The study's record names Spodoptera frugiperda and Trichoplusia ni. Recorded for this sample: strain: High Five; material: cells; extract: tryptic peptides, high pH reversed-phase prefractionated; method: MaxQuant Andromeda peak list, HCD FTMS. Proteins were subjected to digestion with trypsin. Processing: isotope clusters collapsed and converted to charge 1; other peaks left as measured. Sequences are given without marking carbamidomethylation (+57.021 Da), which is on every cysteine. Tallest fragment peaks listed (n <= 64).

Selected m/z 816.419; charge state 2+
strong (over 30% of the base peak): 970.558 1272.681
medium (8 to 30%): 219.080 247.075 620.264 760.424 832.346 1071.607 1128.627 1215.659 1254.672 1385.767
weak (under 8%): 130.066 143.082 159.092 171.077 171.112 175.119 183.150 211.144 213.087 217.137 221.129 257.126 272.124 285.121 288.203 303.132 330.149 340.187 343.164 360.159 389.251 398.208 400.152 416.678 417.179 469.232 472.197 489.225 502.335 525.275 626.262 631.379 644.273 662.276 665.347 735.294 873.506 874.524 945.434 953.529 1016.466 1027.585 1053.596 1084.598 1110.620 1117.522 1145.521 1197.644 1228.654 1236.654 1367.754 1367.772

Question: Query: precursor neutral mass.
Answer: Neutral mass = 2 × (m/z − 1.00728) = 1630.823 Da.

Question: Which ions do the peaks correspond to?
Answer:
internal LG	171.112
y1	175.119
internal PL-CO	183.150
internal PL	211.144
a2	219.080
b2	247.075
y2	288.203
internal GSGT	303.132
internal PLE	340.187
internal SGTP	343.164
b3	360.159
y3	389.251
b4	417.179
internal PLEE	469.232
y4	502.335
y5	631.379
b7-H2O	644.273
b7	662.276
y6	760.424
y7	873.506
y8-NH3	953.529
y8	970.558
y9-H2O	1053.596
y9	1071.607
y10-H2O	1110.620
y10	1128.627
y11-H2O	1197.644
y11	1215.659
y12-H2O	1254.672
y12	1272.681
y13-H2O	1367.754
y13	1385.767

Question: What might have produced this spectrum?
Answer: DMLGSGTPLEEITLR (99%)

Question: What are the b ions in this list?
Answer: b2, b3, b4 and b7.

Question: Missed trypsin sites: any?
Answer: None present.

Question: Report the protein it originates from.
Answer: KIF-binding protein (LOC113497275, A0A7E5VW94, Trichoplusia ni), residues 59 to 73.